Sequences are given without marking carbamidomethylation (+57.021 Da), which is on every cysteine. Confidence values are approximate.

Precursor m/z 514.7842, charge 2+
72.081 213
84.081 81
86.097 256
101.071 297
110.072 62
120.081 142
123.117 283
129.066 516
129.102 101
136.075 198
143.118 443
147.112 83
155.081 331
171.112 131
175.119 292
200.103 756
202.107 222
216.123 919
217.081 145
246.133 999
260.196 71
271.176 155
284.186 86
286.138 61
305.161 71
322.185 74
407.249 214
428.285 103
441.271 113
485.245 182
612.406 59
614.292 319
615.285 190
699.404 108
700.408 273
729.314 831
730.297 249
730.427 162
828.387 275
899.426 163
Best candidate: TDAEALPALK
Posterior probability: 90%
Also possible: -
PTMs: none; Backbone bonds with an ion: 5 of 9; Protein match: Bifunctional 3'-phosphoadenosine 5'-phosphosulfate synthase 1 (Papss1, Q60967); Location: 249-258; Organism: Mus musculus; Order not fixed by the main ion series: T1-D2, A3-E4, A5-L6, P7-A8
Explained peaks:
86.097 → immonium L/I
217.081 → b2+
428.285 → y4+
129.102 → y1-H2O+
147.112 → y1+
84.081 → immonium K-NH3
260.196 → y2+
612.406 → y6+
Probable second peptide in the scan: GAAVDEYFR, 2+, precursor 514.25. Ions: b2+ 129.066, y1+ 175.119, b3+ 200.103, y2+ 322.185, y4+ 614.292, y5+ 729.314, y6+ 828.387, y7+ 899.426

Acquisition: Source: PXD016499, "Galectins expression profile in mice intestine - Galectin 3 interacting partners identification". Sample organism: Mus musculus. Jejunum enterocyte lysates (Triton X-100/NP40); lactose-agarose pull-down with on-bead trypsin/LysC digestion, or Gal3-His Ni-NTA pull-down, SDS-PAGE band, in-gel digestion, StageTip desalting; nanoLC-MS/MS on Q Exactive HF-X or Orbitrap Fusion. Sample details: strain: C57BL/6; material: jejunum enterocytes. Proteolysis: trypsin. Fragmentation | HCD.